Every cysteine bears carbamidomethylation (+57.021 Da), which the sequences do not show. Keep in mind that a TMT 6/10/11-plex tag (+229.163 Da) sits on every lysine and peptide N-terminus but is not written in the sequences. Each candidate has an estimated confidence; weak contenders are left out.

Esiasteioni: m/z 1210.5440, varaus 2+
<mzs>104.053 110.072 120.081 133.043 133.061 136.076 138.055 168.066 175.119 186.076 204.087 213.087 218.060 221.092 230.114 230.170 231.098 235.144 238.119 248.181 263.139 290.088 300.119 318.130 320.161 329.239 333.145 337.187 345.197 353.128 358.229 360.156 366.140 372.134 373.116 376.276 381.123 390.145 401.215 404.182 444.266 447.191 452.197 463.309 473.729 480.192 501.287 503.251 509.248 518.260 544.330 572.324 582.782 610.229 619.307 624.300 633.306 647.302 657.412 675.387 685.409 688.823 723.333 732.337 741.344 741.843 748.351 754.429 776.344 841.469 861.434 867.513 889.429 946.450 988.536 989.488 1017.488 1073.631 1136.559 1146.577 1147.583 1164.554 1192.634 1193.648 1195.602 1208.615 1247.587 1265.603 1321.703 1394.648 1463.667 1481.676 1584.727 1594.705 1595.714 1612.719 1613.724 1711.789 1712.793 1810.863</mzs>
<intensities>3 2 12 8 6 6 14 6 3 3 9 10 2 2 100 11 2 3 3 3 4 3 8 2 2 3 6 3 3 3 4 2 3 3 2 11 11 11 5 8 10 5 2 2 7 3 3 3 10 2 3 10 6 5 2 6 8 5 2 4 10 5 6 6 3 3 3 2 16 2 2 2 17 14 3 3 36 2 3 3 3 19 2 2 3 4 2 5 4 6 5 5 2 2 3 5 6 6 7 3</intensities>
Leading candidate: QCEELGAFTESMVVYGCPN, probability 99%
Mods: only the fixed ones; Calculated mass: 2419.0697 Da; Matched intensity: 64%; Bond coverage: 17 of 18; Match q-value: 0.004; From protein: Complement C3 (C3, P01027); Residues: 1645-1663; Protein's organism: Mus musculus; Observed mass: 2419.073 Da
Ions assigned:
m/z 230.114: y(2)
m/z 1017.488: b(7)
m/z 1164.554: b(8)
m/z 889.429: b(5)
m/z 776.344: b(4)
m/z 946.450: b(6)
m/z 120.081: Imm-F
m/z 381.123: internal YGC
m/z 230.170: cleaved tag
m/z 390.145: y(3)
m/z 213.087: y(2)-NH3
m/z 300.119: internal TES-H2O
m/z 133.043: Imm-C(cam)
m/z 1712.793: b(13) M+1
m/z 133.061: y(1)
m/z 1394.648: b(10)
m/z 136.076: Imm-Y
m/z 1711.789: b(13)
m/z 1613.724: b(12) M+1
m/z 647.302: b(3)
m/z 1481.676: b(11)
m/z 1463.667: b(11)-H2O
m/z 1265.603: b(9)
m/z 447.191: internal ESMV
m/z 1612.719: b(12)
m/z 610.229: y(5)
m/z 263.139: internal VY
m/z 358.229: b(1)
m/z 748.351: a(4)
m/z 1595.714: b(12)-H2O M+1
m/z 480.192: internal VYGC
m/z 989.488: a(7)
m/z 1810.863: b(14)
m/z 235.144: internal VY-CO
m/z 372.134: y(3)-H2O
m/z 1136.559: a(8)
m/z 104.053: Imm-M
m/z 1594.705: b(12)-H2O
m/z 518.260: b(2)
m/z 619.307: a(3)
m/z 318.130: internal TES
m/z 861.434: a(5)
m/z 231.098: internal TE
m/z 320.161: internal AFT
m/z 218.060: internal GC
m/z 221.092: internal YG
m/z 1247.587: b(9)-H2O
m/z 373.116: y(3)-NH3
m/z 1584.727: a(12)

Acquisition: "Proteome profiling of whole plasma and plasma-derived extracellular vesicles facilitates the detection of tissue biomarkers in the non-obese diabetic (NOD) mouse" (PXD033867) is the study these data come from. The material is from Mus musculus. Recorded for this sample: strain: NOD; fraction: HiRIEF fraction 01. Cleaved with trypsin. Note that the data were acquired on Q Exactive HF with HCD fragmentation.